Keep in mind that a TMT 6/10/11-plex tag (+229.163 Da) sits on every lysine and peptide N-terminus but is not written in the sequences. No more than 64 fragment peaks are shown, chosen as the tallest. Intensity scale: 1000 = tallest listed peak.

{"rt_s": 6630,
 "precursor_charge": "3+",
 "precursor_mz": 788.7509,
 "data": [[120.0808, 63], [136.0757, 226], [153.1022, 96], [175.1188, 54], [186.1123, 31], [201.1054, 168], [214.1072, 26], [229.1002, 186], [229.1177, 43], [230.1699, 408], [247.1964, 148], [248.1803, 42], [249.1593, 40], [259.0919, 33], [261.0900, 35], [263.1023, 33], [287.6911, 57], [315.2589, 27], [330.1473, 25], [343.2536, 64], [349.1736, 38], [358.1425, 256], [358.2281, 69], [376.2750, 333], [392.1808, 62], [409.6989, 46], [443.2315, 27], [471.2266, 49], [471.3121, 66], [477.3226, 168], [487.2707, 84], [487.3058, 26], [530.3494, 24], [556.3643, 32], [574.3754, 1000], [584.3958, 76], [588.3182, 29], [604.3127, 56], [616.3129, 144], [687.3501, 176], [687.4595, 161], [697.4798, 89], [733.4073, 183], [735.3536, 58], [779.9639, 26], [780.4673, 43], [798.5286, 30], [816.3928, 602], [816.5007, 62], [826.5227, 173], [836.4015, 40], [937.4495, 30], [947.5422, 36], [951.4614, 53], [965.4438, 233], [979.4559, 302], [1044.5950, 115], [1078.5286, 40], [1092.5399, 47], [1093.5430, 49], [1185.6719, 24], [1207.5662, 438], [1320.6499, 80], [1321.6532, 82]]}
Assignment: QEEAEYIDLPMELPTK
How sure: 0.99
Modifications: only the fixed ones
Monoisotopic mass: 2363.2336 Da
Error: -1.2 ppm
Matched intensity: 74%
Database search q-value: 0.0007
Ion assignments: 136.08 [immonium Y]; 201.11 [PM-CO internal]; 229.10 [PM internal]; 229.12 [ID internal]; 230.17 [intact tag]; 259.09 [EE internal]; 261.09 [ME internal]; 287.69 [y3^2]; 358.14 [PME internal]; 358.23 [b1]; 376.28 [y1]; 392.18 [YID internal]; 471.23 [LPME internal]; 477.32 [y2]; 487.27 [b2]; 556.36 [y3-H2O]; 574.38 [y3]; 588.32 [a3]; 616.31 [b3]; 687.35 [b4]; 687.46 [y4]; 816.39 [b5]; 816.50 [y5]; 947.54 [y6]; 951.46 [a6]; 979.46 [b6]; 1044.60 [y7]; 1092.54 [b7]; 1093.54 [b7 13C]; 1207.57 [b8]; 1320.65 [b9]; 1321.65 [b9 13C]

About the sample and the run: The sample was sourced from Drosophila melanogaster. Recorded for this sample: run type: fraction series; strain: w1118; material: thorax (skeletal muscle), male; mixed conditions: age 1 week and 8 weeks; fraction: 7. The proteins had been digested by trypsin. The peptide ions were fragmented by HCD; the mass spectrometer was Orbitrap Fusion.